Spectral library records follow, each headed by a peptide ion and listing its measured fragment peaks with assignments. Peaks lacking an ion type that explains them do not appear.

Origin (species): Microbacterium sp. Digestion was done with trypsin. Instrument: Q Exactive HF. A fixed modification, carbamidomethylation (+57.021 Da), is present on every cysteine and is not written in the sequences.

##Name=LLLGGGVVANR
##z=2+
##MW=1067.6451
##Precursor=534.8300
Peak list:
ion 86.097: 1.00 <immonium L/I>;
ion 171.113: 0.04 <int LG>;
ion 175.119: 0.04 <y1>;
ion 199.180: 0.46 <a2>;
ion 227.176: 0.35 <b2>;
ion 340.261: 0.02 <b3>;
ion 360.197: 0.03 <y3>;
ion 459.267: 0.12 <y4>;
ion 672.377: 0.08 <y7>;
ion 729.401: 0.47 <y8>;
ion 842.482: 0.38 <y9>
Chance of being right: 0.99